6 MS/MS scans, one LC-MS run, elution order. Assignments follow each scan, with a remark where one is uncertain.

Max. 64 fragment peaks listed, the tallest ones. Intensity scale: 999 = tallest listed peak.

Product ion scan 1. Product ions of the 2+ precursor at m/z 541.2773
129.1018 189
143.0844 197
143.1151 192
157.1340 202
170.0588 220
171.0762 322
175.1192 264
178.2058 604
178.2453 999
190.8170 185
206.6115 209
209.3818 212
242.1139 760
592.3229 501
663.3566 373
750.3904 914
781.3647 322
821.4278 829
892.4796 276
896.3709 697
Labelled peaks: 171.0762 is b2-H2O | 175.1192 is y1 | 242.1139 is b3-H2O | 592.3229 is y6 | 663.3566 is y7 | 750.3904 is y8 | 821.4278 is y9
Likeliest peptide: TSAASAAAAGFR with an M+1 precursor
Est. probability: 99%
Lower-ranked matches: n/a
Intensity explained: 47%

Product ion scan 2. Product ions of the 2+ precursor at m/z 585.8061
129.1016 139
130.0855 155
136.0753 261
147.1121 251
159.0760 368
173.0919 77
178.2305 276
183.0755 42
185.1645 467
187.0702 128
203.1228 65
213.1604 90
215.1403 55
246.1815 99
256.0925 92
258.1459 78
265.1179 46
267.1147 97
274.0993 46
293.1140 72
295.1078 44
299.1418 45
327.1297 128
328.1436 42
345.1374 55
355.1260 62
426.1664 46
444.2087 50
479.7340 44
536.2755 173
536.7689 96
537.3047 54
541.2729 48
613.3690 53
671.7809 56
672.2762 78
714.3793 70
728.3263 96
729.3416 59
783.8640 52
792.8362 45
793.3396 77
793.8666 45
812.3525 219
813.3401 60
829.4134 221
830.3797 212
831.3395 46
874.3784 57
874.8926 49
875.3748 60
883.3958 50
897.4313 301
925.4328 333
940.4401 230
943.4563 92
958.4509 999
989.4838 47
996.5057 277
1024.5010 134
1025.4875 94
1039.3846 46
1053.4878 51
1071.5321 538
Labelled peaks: 129.1016 is y1-H2O | 130.0855 is y1-NH3 | 147.1121 is y1 | 185.1645 is a2 | 213.1604 is b2 | 246.1815 is y2 | 479.7340 is y8^2 | 536.2755 is y9^2 | 714.3793 is y6 | 812.3525 is b7 | 829.4134 is y7 | 897.4313 is a8 | 925.4328 is b8 | 940.4401 is y8-H2O | 958.4509 is y8 | 996.5057 is a9 | 1024.5010 is b9 | 1071.5321 is y9
Likeliest peptide: VLEDEFGIVK plus a sodium ion in place of a proton (+21.982 Da), site not determined
Est. probability: 90%
Lower-ranked matches: n/a

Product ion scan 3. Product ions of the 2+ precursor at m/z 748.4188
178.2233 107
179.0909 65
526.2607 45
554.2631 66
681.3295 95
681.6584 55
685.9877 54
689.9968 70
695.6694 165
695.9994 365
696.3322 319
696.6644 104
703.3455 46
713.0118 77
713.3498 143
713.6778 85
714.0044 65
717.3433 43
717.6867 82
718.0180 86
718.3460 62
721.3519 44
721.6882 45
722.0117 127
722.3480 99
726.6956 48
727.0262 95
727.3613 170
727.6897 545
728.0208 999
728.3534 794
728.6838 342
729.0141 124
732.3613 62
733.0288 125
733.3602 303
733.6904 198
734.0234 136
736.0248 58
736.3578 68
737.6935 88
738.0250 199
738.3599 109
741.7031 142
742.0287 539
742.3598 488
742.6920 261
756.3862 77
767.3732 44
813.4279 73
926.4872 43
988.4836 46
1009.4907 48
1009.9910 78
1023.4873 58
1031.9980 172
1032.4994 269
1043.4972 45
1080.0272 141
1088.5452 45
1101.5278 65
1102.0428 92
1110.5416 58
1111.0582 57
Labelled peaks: 813.4279 is y8 | 926.4872 is y9
Likeliest peptide: DVAALVIPGEVAQGR with an M+1 precursor
Est. probability: 45%
Lower-ranked matches: n/a

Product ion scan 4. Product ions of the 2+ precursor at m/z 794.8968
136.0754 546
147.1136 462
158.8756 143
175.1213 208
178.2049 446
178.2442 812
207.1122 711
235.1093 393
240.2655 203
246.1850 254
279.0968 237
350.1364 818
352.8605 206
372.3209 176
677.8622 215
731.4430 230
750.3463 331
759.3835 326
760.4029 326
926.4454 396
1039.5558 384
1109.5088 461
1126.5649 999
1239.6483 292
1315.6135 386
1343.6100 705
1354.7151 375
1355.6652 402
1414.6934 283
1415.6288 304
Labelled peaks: 136.0754 is imm. Y | 147.1136 is y1 | 207.1122 is a2 | 235.1093 is b2 | 246.1850 is y2 | 279.0968 is YD internal | 350.1364 is b3 | 759.3835 is y13^2 | 926.4454 is y8 | 1039.5558 is y9 | 1126.5649 is y10 | 1239.6483 is y11 | 1315.6135 is a12 | 1343.6100 is b12 | 1354.7151 is y12
Likeliest peptide: AYDLSLSNLESQVK plus a sodium ion in place of a proton (+21.982 Da), site not determined
Est. probability: 90%
Lower-ranked matches: n/a

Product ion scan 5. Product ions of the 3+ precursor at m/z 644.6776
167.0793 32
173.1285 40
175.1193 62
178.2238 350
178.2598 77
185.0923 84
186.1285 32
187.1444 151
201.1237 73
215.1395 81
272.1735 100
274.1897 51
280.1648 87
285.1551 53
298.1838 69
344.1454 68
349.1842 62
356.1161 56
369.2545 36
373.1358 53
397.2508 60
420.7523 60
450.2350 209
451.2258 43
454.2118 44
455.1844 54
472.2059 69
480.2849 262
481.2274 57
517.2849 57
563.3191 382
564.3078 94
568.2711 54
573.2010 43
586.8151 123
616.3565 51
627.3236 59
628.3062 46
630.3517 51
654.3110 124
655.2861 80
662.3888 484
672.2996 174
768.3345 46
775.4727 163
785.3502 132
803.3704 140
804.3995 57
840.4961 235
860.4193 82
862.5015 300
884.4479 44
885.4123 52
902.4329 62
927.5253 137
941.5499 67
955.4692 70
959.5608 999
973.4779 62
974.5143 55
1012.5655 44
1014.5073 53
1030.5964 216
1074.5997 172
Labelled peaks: -
Likeliest peptide: not identified

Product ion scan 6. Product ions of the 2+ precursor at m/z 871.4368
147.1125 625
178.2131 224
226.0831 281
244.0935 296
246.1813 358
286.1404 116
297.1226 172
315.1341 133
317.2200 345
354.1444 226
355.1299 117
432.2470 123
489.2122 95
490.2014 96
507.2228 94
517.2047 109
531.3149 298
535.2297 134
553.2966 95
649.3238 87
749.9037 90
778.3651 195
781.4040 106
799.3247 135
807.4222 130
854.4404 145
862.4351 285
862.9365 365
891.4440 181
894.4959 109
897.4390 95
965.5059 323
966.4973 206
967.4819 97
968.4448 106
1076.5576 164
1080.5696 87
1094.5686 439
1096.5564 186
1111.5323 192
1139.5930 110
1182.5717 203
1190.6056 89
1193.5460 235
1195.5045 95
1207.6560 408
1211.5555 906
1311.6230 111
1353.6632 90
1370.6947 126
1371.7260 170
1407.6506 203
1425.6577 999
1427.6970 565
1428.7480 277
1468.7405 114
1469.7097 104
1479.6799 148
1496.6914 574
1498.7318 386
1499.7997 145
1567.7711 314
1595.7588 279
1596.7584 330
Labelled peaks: 147.1125 is y1 | 226.0831 is b2-H2O | 244.0935 is b2 | 246.1813 is y2 | 286.1404 is VDA internal | 297.1226 is b3-H2O | 315.1341 is b3 | 317.2200 is y3 | 354.1444 is b4-H2O | 355.1299 is b4-NH3 | 432.2470 is y4 | 517.2047 is b5-H2O | 531.3149 is y5 | 749.9037 is y14^2 | 781.4040 is y7 | 862.4351 is prec-H2O^2 | 862.9365 is prec-NH3^2 | 894.4959 is y8 | 1076.5576 is y10-H2O | 1094.5686 is y10 | 1193.5460 is b11-H2O | 1207.6560 is y11 | 1211.5555 is b11 | 1407.6506 is b13-H2O | 1425.6577 is b13 | 1479.6799 is b14-NH3 | 1496.6914 is b14 | 1567.7711 is a15 | 1595.7588 is b15 | 1596.7584 is b15 M+1
Likeliest peptide: ENAGYIEALLDVDAVK and a sodium ion in place of a proton (+21.982 Da), position not fixed by the fragments
Est. probability: 90%
Lower-ranked matches: n/a

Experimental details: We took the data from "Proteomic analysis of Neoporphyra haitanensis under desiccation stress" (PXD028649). The sample was taken from Pyropia haitanensis. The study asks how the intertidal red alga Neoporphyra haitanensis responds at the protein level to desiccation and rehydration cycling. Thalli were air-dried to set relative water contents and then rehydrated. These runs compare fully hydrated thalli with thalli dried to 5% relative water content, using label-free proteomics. Freeze-dried thalli lysed in SDT buffer, acetone-precipitated, trypsin-digested, desalted; peptides fractionated and analysed by nano-LC (Easy-nLC 1200, PepMap C18) MS/MS on an Orbitrap Fusion Lumos; label-free quantification. Recorded for this sample: material: thalli; treatment: hydrated (control). The proteins had been digested by trypsin. Mass spectrometer Orbitrap Fusion Lumos, fragmentation HCD.